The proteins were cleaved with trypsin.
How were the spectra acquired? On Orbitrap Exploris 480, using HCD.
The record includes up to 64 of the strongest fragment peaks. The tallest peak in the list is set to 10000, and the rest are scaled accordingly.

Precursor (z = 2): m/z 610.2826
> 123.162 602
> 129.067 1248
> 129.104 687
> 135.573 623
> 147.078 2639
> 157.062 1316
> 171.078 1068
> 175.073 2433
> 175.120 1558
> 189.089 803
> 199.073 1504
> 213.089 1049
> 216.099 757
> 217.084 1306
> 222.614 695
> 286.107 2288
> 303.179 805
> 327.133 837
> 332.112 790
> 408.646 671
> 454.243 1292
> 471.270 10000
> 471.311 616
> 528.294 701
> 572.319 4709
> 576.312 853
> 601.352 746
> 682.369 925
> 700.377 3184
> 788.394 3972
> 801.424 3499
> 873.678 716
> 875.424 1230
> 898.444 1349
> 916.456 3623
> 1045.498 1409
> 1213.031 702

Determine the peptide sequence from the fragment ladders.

The precursor m/z of 610.2826 at charge 2+ translates to a neutral mass of 1218.551 Da.

Beginning at water plus a proton (19.018), read the y ions from the C-terminus:
y1 175.120: +156.102 = R
y2 303.179: +128.059 = Q
y4 471.270: +168.091 = a mass that would fit A + P
y5 572.319: +101.049 = T
y6 700.377: +128.058 = Q
y7 801.424: +101.047 = T
y8 916.456: +115.032 = D
y9 1045.498: +129.042 = E
Beyond the last y ion, up to the whole peptide (MH+): 174.06 = tentatively S + S

Together the steps give [174.06]EDTQT[168.091]QR, with each open stretch written as its mass.

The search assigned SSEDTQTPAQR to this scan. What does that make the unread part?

- SS: calculated 174.064, observed 174.06
- PA: calculated 168.090, observed 168.091
Total: 1218.548 Da calculated, 1218.551 Da from the precursor.

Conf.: 0.99
Fragment assignments:
  147.078 a2
  157.062 b2-H2O
  175.073 b2
  175.120 y1
  189.089 internal SE-CO
  199.073 internal SE-H2O
  217.084 internal SE
  286.107 b3-H2O
  303.179 y2
  332.112 internal SED
  454.243 y4-NH3
  471.270 y4
  572.319 y5
  682.369 y6-H2O
  700.377 y6
  801.424 y7
  898.444 y8-H2O
  916.456 y8
  1045.498 y9